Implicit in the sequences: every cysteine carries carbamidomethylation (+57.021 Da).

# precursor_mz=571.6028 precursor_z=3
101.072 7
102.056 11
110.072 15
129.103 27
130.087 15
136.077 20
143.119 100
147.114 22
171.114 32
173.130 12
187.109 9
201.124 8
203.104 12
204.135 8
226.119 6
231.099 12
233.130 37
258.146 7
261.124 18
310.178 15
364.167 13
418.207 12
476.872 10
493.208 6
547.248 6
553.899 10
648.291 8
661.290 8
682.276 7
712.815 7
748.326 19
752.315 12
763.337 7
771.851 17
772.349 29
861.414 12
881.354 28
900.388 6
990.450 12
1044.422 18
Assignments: y3 = 418.207; y4 = 547.248; y5 = 661.290; y6 = 748.326; y7 = 861.414; y8 = 990.450; y13^2 = 771.851; b2 = 171.114; b12^2 = 648.291; b13^2 = 712.815; y13-NH3^2 = 763.337; a2 = 143.119; immonium Q = 101.072; immonium E = 102.056; immonium H = 110.072; y13^2 isotope = 772.349
Candidate peptides:
1. AVTEQGHELSNEERN [high]
Elemental formula: C68H109N23O29 | Precursor error: +6.1 ppm | Intensity explained: 47%

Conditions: Species: Homo sapiens. Fragment ions were generated by HCD.